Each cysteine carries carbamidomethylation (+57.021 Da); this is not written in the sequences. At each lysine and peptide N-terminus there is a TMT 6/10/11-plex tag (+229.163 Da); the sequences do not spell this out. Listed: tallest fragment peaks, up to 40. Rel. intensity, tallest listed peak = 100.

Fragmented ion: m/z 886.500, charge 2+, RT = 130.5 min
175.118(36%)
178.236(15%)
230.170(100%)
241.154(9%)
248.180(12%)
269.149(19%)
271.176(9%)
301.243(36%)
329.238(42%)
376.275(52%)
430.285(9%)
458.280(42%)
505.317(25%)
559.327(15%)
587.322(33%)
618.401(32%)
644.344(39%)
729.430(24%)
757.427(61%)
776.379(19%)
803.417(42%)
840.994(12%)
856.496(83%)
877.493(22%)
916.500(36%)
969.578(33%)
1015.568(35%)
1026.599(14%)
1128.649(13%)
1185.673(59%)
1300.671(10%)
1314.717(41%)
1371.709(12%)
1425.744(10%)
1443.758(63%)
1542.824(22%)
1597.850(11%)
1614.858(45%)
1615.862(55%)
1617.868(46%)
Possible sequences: {"VEEGIVLGGGCALLR": 0.99}
Matched intensity: 71%
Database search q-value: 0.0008
Order taken from the database: G9-C11
Fragment matches:
175.118 → y1
803.417 → y8
916.500 → y9
1015.568 → y10
1128.649 → y11
1185.673 → y12
1314.717 → y13
1443.758 → y14
329.238 → b1
458.280 → b2
587.322 → b3
644.344 → b4
757.427 → b5
856.496 → b6
969.578 → b7
1026.599 → b8
1300.671 → b11
1371.709 → b12
271.176 → y2-NH3
1425.744 → y14-H2O
301.243 → a1
430.285 → a2
559.327 → a3
729.430 → a5
877.493 → precursor-H2O(2+)
230.170 → tag ion

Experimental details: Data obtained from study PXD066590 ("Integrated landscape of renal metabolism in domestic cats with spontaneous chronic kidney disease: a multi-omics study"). organism=Felis catus. Sample conditions: material: kidney cortex. The protease here was trypsin. The mass spectrometer used for acquisition was Orbitrap Fusion Lumos.